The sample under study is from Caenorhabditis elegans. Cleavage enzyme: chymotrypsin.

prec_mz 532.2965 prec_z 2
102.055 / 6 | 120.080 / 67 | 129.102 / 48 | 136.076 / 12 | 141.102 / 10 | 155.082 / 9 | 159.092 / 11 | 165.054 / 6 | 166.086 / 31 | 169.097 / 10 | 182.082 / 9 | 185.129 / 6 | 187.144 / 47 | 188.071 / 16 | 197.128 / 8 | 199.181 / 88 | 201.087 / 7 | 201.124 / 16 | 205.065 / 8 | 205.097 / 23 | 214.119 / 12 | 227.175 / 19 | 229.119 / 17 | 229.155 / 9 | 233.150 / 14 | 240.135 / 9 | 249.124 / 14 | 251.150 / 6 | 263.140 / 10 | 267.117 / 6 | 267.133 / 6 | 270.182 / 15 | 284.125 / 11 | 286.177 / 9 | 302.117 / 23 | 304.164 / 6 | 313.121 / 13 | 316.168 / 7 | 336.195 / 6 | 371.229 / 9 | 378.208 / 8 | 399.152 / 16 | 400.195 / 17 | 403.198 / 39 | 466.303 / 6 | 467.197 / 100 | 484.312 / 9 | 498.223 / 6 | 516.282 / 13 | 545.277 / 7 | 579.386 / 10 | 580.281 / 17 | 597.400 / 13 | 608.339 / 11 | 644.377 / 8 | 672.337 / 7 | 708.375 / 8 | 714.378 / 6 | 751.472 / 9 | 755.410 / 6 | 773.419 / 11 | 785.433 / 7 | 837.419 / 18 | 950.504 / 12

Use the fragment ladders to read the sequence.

With a charge of 2+, the precursor at m/z 532.2965 amounts to 1062.578 Da as a neutral molecule.

Stepping through the y ions from the C-terminus, beginning from water plus a proton (19.018):
y1 166.086: +147.068 = F
y2 313.121: +147.035 = M(+15.99)
y4 467.197: +154.076 = perhaps G + P (order unknown)
y5 580.281: +113.084 = L/I
y6 708.375: +128.094 = K
y7 837.419: +129.044 = E
y8 950.504: +113.085 = L/I
Taking the last y ion from MH+ leaves 113.08 = L/I

Take a proton (1.007) as the start and read the b series from the N-terminus:
b2 227.175: +226.168 = perhaps L/I + L/I
b4 484.312: +257.137 = perhaps E + K, or R + T (order unknown)
b5 597.400: +113.088 = L/I
b7 751.472: +154.072 = perhaps G + P (order unknown)
From the last b ion to the whole peptide (MH+, less water): 294.10 = perhaps F + M(+15.99), or M + Y (order unknown)

Partial sequence: LLEKL[gap 154.072]M(ox)F. Read L as L or I.

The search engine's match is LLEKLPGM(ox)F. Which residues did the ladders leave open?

- PG: calculated 154.074, observed 154.072
Peptide mass: 1062.578 Da (calculated).

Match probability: 0.99
What each peak is:
166.09 → y1+
313.12 → y2+
467.20 → y4+
580.28 → y5+
708.38 → y6+
837.42 → y7+
950.50 → y8+
227.18 → b2+
484.31 → b4+
597.40 → b5+
751.47 → b7+
249.12 → y2-CH4SO+
403.20 → y4-CH4SO+
516.28 → y5-CH4SO+
644.38 → y6-CH4SO+
773.42 → y7-CH4SO+
466.30 → b4-H2O+
579.39 → b5-H2O+
199.18 → a2+
155.08 → int PG
205.07 → int GM(ox)
302.12 → int PGM(ox)
371.23 → int LEK
102.06 → E immonium
120.08 → F immonium